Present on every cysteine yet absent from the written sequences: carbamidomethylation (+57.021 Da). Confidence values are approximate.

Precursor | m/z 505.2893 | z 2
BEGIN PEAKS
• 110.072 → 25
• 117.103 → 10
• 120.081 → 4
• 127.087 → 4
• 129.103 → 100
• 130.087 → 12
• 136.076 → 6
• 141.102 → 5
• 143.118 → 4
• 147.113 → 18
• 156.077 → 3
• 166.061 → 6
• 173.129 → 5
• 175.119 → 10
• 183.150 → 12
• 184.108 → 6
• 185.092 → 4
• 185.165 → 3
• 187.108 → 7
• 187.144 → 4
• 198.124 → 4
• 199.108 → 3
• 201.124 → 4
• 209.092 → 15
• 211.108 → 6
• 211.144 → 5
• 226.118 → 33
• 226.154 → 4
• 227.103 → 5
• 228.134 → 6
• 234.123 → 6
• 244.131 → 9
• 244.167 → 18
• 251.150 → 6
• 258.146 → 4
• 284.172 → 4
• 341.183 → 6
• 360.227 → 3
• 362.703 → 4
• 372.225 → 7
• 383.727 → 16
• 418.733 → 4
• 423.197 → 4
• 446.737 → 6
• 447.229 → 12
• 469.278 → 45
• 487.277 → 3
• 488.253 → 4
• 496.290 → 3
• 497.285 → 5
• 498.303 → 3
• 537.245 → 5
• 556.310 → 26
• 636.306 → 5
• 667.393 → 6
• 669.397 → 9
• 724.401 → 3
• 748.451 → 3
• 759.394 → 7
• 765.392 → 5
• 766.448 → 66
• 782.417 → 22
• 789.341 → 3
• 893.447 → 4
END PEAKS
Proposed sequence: DKPLSPPQK (confident)
Error: +3.6 ppm
Explained intensity: 53%
Bonds covered: 6 of 8
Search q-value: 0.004
Protein: Elongation factor 1-gamma 1 (CAM1, P29547)
Precursor neutral mass: 1008.564 Da
Peptide ends: one end was not made by the enzyme
Peak labels:
| m/z | ion |
|---|---|
| 129.103 | y1-H2O |
| 130.087 | y1-NH3 |
| 147.113 | y1 |
| 226.118 | b2-H2O |
| 227.103 | b2-NH3 |
| 244.131 | b2 |
| 258.146 | y2-NH3 |
| 341.183 | b3 |
| 372.225 | y3 |
| 383.727 | y7²⁺ |
| 469.278 | y4 |
| 556.310 | y5 |
| 669.397 | y6 |
| 766.448 | y7 |

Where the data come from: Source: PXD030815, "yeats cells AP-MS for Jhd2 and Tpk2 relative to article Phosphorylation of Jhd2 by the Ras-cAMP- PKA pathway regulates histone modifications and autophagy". Species of origin: Saccharomyces cerevisiae. The study asks how glucose availability, via the Ras-cAMP-PKA pathway, regulates histone H3K4 trimethylation through phosphorylation of the demethylase Jhd2 by the PKA subunit Tpk2. Affinity purification-mass spectrometry of tagged Jhd2 and Tpk2 from yeast was used to find interacting proteins and to map Jhd2 phosphorylation sites (S321, S340). Sample conditions: material: affinity-purified protein complexes from cell lysate; medium: YPD rich medium; time: grown to OD600 1.0; extract: anti-FLAG or IgG bead affinity purification, on-bead trypsin digest. Digestion of the proteins employed trypsin. Data were collected with HCD fragmentation on Q Exactive HF.